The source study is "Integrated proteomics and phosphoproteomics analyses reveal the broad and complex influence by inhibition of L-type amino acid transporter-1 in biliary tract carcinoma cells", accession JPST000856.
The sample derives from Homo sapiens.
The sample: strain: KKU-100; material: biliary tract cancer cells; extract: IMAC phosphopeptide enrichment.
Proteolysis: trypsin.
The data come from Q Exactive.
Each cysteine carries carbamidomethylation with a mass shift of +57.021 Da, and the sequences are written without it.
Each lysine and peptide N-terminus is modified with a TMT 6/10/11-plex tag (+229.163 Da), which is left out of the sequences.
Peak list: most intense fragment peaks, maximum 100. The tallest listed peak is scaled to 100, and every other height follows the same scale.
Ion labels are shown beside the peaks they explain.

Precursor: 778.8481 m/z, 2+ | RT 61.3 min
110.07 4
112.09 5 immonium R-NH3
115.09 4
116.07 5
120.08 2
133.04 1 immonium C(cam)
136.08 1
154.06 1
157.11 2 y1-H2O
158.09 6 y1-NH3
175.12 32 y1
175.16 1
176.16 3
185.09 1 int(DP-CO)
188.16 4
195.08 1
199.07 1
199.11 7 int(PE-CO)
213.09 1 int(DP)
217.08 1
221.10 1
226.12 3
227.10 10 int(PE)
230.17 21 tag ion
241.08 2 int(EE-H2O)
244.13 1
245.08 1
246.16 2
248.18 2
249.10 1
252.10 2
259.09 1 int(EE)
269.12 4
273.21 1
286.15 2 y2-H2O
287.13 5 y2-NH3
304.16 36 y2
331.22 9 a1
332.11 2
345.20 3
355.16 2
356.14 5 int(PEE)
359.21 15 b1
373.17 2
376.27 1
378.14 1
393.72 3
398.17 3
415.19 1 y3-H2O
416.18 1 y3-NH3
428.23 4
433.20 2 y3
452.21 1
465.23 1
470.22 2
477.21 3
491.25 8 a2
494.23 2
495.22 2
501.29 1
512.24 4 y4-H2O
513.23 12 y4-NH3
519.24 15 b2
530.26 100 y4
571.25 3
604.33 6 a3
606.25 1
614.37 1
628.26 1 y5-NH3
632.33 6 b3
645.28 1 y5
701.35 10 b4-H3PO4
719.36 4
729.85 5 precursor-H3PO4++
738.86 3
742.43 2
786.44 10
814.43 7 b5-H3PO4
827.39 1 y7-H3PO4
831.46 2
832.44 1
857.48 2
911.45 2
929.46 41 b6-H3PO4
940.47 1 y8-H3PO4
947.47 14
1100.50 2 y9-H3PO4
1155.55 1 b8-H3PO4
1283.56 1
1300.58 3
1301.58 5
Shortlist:
#1 ECLS[+79.9663]LDPEER | 99%
Elemental formula: C58[13C]4H103N15[15N]O26PS; Theoretical neutral mass: 1555.6792 Da; Precursor error: +1.6 ppm; Cleavages seen: 8 of 9; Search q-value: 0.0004; Source protein: Nuclear receptor coactivator 7 (NCOA7, Q8NI08); Protein positions: 438-447; Organism: Homo sapiens; Observed mass: 1555.682 Da; Order not fixed by the main ion series: S4-L5